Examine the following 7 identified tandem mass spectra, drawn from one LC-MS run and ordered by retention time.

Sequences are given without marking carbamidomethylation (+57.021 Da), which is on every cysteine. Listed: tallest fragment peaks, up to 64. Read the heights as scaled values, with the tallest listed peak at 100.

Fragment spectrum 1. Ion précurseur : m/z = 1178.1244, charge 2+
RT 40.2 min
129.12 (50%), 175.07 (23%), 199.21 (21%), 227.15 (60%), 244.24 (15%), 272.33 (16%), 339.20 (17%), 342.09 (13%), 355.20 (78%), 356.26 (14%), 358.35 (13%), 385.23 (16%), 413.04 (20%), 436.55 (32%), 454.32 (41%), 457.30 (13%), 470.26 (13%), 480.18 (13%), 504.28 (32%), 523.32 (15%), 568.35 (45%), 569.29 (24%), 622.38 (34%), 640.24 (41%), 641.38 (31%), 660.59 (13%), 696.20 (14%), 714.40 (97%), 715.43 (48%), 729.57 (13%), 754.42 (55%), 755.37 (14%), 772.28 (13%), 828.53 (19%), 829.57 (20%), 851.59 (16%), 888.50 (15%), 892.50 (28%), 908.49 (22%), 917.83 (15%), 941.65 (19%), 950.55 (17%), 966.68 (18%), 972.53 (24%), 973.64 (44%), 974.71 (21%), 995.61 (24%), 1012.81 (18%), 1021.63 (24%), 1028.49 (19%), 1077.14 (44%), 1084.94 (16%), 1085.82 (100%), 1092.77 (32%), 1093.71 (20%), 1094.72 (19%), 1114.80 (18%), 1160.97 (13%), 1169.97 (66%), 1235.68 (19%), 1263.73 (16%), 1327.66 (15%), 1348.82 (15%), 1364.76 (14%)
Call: ADPEKVNPNGGAIALGHPLGATGAK [probable]
Explained intensity: 38%
Order not fixed by the main ion series: A1-E4, K5-V6, P8-I13, G16-H17, P18-L19, G20-K25
Peak labels: 504.28 = y6, 714.40 = y8, 908.49 = y10, 1021.63 = y11, 1092.77 = y12, 972.53 = y21^2, 413.04 = b4, 640.24 = b6, 754.42 = b7, 1263.73 = b13, 129.12 = y1-H2O, 523.32 = b5-H2O, 622.38 = b6-H2O, 385.23 = a4, 1235.68 = a13, 851.59 = y9 or b8, 1169.97 = precursor-NH3^2, 715.43 = y8 isotope, 755.37 = b7 isotope, 1093.71 = y12 isotope

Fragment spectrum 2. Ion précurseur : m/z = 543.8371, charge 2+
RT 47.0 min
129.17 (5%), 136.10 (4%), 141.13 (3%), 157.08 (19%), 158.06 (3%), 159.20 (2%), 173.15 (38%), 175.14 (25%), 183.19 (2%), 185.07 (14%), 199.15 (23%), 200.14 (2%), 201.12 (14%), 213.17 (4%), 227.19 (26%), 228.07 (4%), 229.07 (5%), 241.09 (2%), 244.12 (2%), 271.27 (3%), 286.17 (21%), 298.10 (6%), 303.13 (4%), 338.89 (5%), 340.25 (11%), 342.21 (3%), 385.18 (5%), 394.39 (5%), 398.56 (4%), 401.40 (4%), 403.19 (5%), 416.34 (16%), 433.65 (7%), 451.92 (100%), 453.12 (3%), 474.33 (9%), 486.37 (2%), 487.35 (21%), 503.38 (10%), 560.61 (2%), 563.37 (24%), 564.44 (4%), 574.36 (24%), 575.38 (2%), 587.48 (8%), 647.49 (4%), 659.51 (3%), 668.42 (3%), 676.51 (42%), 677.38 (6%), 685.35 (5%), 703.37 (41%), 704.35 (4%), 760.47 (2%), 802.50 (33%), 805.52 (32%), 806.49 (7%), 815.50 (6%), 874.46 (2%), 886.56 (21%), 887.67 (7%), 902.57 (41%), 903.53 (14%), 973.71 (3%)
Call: IAPELFLKR [secure]
Explained intensity: 51%
Order not fixed by the main ion series: none
Peak labels: 175.14 = y1, 303.13 = y2, 416.34 = y3, 563.37 = y4, 676.51 = y5, 338.89 = y5^2, 805.52 = y6, 902.57 = y7, 451.92 = y7^2, 973.71 = y8, 487.35 = y8^2, 185.07 = b2, 286.17 = y2-NH3, 659.51 = y5-NH3, 157.08 = y1-H2O or a2, 564.44 = y4 isotope, 677.38 = y5 isotope, 806.49 = y6 isotope, 903.53 = y7 isotope

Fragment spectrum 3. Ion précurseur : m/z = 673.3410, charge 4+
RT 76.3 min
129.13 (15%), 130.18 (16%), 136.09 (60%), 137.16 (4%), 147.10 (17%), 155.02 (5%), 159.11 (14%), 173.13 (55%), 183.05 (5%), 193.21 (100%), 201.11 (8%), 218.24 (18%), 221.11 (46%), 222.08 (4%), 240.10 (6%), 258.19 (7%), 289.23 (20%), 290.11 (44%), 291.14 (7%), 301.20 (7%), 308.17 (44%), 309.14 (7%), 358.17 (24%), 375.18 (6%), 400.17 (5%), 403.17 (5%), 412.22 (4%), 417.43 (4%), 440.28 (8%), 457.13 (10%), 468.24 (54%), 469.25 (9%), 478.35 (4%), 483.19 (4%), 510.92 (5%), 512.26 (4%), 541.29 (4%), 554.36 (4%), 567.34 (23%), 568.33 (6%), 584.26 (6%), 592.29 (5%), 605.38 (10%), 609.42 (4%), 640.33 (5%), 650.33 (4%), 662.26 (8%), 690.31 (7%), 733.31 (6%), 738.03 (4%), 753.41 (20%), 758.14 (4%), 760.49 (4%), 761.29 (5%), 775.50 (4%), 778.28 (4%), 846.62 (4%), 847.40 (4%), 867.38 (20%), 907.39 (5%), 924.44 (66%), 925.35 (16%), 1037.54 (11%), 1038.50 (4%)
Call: RLGLPEDGFSHISTGGGASLEYLEGK [probable]
Explained intensity: 22%
Order not fixed by the main ion series: R1-L4, P5-H11, I12-E21, Y22-G25
Peak labels: 147.10 = y1, 609.42 = y5, 440.28 = b4, 221.11 = b4^2, 605.38 = b11^2, 130.18 = y1-NH3, 592.29 = y5-NH3, 753.41 = a7, 129.13 = a1 or y1-H2O, 136.09 = imm Y

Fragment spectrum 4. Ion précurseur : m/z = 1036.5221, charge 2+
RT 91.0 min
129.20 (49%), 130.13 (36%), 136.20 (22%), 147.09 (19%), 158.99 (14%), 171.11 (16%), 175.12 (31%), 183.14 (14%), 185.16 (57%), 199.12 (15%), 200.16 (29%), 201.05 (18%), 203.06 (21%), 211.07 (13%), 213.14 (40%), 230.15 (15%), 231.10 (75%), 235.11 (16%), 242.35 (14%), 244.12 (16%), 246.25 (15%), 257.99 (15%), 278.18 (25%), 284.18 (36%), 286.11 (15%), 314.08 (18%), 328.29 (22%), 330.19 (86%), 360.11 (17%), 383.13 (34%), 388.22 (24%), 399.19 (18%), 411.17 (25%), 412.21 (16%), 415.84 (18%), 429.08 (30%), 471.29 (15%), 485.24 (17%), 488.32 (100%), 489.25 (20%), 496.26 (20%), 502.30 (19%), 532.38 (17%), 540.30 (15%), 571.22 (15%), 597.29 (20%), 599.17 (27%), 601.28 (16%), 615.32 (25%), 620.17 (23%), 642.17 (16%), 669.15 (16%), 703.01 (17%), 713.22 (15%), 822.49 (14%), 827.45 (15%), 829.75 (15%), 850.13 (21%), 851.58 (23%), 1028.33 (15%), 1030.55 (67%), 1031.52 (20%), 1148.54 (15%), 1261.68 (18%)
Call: TEVVIDFTHPDVVMDNLK [probable]
Explained intensity: 30%
Order not fixed by the main ion series: T1-E2, I5-H9, P10-V13, D15-L17
Peak labels: 147.09 = y1, 489.25 = y4, 620.17 = y5, 1030.55 = y9, 822.49 = y14^2, 231.10 = b2, 330.19 = b3, 129.20 = y1-H2O, 471.29 = y4-H2O, 213.14 = b2-H2O, 411.17 = b4-H2O, 203.06 = a2, 1031.52 = y9 isotope

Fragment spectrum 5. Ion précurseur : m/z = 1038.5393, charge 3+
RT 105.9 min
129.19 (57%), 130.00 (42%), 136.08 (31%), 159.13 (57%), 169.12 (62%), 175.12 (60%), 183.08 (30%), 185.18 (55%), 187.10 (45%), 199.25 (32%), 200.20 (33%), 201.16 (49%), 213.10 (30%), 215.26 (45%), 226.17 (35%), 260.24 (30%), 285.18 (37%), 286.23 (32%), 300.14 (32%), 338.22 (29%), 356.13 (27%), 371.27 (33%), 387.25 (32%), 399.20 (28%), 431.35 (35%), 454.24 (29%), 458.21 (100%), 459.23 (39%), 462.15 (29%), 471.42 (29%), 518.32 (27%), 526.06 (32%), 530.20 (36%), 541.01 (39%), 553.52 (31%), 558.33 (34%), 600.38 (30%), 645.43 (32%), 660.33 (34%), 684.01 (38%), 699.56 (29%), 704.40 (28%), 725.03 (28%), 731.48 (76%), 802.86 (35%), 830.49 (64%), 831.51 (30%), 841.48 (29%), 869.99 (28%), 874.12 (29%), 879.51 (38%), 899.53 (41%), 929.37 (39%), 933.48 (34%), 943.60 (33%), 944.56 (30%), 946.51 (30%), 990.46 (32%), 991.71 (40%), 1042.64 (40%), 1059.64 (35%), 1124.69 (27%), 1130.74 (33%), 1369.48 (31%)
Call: KLGVDTDSLLVSQPDTGEQALEIADMLVR [probable]
Explained intensity: 18%
Order not fixed by the main ion series: K1-L9, V11-S12, P14-Q19, E22-I23, A24-D25, L27-V28
Peak labels: 175.12 = y1, 387.25 = y3, 518.32 = y4, 704.40 = y6, 946.51 = y8, 1059.64 = y9, 1130.74 = y10, 879.51 = y16^2, 943.60 = y17^2, 929.37 = b9, 1042.64 = b10, 1124.69 = b11-NH3

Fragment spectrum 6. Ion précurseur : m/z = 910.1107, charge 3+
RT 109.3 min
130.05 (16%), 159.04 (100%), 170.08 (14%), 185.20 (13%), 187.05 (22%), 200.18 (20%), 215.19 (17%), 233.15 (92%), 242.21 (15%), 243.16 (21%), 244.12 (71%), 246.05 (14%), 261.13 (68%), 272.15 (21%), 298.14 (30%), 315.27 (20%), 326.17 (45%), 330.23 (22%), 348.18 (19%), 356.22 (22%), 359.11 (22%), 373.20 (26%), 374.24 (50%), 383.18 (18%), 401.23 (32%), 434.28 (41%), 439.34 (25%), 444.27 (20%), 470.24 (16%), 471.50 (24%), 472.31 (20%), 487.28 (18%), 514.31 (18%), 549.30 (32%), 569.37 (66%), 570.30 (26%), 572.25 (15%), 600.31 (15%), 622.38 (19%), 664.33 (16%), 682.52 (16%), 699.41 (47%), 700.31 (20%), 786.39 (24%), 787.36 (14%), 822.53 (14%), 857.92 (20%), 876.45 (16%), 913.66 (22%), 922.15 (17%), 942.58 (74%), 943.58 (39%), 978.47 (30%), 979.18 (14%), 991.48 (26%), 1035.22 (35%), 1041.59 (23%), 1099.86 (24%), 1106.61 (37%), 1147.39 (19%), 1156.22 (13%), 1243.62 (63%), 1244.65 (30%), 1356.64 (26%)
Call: VDADAAGADMDDILWQVPYLPIDPK [secure]
Explained intensity: 36%
Order not fixed by the main ion series: V1-D2, A3-D4, A5-G7, A8-D9, M10-D12, I13-Q16, P18-Y19, P21-I22, P24-K25
Peak labels: 244.12 = y2, 359.11 = y3, 569.37 = y5, 682.52 = y6, 942.58 = y8, 1041.59 = y9, 215.19 = b2, 401.23 = b4, 600.31 = b7, 786.39 = b9, 1147.39 = b12, 130.05 = y1-NH3, 383.18 = b4-H2O, 187.05 = a2, 373.20 = a4, 444.27 = a5, 159.04 = imm W, 570.30 = y5 isotope, 787.36 = b9 isotope, 943.58 = y8 isotope

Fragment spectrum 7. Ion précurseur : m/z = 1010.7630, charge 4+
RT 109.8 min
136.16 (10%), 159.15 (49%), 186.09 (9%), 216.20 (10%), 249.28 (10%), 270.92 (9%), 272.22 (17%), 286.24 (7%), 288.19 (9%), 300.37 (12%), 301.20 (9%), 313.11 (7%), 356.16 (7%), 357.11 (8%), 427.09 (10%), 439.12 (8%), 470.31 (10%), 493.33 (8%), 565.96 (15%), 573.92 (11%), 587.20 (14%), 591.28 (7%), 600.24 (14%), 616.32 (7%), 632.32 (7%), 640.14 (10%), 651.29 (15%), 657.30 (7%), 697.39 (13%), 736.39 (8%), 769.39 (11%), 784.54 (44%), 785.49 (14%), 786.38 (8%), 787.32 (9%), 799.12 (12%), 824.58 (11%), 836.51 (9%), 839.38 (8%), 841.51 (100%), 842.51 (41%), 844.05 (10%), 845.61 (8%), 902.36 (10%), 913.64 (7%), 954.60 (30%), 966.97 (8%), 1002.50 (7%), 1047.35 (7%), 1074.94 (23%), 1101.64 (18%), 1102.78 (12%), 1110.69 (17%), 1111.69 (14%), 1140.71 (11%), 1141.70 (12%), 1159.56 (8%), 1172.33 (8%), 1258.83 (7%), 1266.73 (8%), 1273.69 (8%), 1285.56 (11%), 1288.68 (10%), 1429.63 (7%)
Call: SGANAIHPGYGFLSENADFAQAVIDAGLIWIGPSPQSIR [probable]
Explained intensity: 50%
Order not fixed by the main ion series: S1-A3, N4-H7, P8-F12, S14-A17, D18-Q21, A22-V23, I24-D25, A26-I29, P33-S34, P35-S37, I38-R39
Peak labels: 288.19 = y2, 600.24 = y5, 784.54 = y7, 841.51 = y8, 954.60 = y9, 1140.71 = y10, 216.20 = b3, 651.29 = b7, 587.20 = b12^2, 1285.56 = b13, 844.05 = b17^2, 1074.94 = b21^2, 1159.56 = b23^2, 1273.69 = b25^2, 313.11 = b4-NH3, 787.32 = b9-H2O, 136.16 = imm Y, 159.15 = imm W, 785.49 = y7 isotope, 842.51 = y8 isotope

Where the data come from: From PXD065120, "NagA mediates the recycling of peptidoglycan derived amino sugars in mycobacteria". The sample material stems from Mycolicibacterium smegmatis. For digestion, trypsin was used. MS instrument: Orbitrap Fusion. MS2 resolution: low (0.5 m/z tolerance).